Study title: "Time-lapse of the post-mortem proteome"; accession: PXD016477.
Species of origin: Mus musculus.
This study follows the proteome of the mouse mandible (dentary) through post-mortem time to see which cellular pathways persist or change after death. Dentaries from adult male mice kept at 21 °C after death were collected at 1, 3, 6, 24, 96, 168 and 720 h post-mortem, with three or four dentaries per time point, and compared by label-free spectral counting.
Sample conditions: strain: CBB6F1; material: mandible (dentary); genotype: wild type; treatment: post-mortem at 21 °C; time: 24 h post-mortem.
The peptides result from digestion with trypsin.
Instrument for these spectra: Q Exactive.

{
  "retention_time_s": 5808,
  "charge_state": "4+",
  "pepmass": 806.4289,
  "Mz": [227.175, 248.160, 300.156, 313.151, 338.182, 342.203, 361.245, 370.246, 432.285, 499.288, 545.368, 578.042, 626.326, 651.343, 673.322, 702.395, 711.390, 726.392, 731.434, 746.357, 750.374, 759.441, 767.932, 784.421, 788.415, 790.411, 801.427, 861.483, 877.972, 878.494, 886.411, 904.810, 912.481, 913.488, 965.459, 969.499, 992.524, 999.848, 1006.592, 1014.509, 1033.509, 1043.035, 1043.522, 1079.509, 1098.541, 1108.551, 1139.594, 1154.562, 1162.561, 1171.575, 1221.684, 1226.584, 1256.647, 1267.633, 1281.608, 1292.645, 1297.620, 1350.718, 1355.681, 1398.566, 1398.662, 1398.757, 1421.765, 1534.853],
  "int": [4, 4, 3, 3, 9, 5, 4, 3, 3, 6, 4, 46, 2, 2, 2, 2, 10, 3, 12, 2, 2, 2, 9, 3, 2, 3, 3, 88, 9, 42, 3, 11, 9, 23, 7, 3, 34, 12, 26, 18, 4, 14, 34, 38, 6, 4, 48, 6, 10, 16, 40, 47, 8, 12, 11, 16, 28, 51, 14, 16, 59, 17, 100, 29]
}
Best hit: IIDAVKAGLEQGSDAGYLAESQKFGELALTK
How sure: near certain, 99%
Mods: none; Formula: C143H232N36O48; Mass error: +1.4 ppm; Intensity explained: 54%; Protein's organism: Mus musculus
Ions assigned: 227.175 is b2, 248.160 is y2, 300.156 is int(IDA), 342.203 is b3, 361.245 is y3, 370.246 is int(AVKA), 432.285 is y4, 545.368 is y5, 711.390 is y13++, 731.434 is y7, 767.932 is y14++, 861.483 is y8-NH3, 877.972 is y16++, 878.494 is y8, 913.488 is y17++, 992.524 is b29+++, 1006.592 is y9, 1014.509 is y19++, 1043.035 is y20++, 1098.541 is y21-NH3++, 1162.561 is y22-H2O++, 1171.575 is y22++, 1221.684 is y11, 1256.647 is y24++, 1350.718 is y12, 1421.765 is y13, 1534.853 is y14